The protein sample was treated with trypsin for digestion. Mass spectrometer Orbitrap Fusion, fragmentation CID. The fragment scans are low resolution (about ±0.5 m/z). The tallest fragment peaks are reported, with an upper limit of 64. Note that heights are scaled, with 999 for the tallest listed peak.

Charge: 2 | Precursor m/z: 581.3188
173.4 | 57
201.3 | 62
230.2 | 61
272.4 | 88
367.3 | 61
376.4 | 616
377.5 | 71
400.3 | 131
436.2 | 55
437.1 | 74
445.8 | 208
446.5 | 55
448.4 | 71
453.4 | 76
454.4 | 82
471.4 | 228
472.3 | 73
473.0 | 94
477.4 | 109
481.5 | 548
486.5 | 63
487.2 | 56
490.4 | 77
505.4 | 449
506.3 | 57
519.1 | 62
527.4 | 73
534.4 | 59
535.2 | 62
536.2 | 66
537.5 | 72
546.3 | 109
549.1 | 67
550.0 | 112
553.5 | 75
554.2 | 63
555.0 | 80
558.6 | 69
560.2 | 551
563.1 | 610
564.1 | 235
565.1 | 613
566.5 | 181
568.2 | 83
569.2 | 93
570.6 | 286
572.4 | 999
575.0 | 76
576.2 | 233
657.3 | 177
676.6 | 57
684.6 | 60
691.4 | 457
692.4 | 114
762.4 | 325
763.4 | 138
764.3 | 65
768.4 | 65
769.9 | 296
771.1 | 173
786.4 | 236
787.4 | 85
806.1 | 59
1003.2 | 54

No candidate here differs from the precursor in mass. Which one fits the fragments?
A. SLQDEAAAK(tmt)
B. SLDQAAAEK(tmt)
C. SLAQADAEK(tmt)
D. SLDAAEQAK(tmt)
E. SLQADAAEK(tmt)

C; SLAQADAEK(tmt). Number of matched b and y ions: 5 for A, 8 for B, 14 for C, 6 for D and 10 for E.

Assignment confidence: confident, 99%
Assigned peaks: 272.4 is b3 | 376.4 is y1 | 377.5 is y1 M+1 | 400.3 is b4 | 445.8 is y6²⁺ | 453.4 is b5-H2O | 471.4 is b5 | 472.3 is b5 M+1 | 481.5 is y7²⁺ | 505.4 is y2 | 506.3 is y2 M+1 | 568.2 is b6-H2O | 569.2 is b6-NH3 | 572.4 is prec-H2O²⁺ | 576.2 is y3 | 657.3 is b7 | 691.4 is y4 | 692.4 is y4 M+1 | 762.4 is y5 | 763.4 is y5 M+1 | 768.4 is b8-H2O | 786.4 is b8 | 787.4 is b8 M+1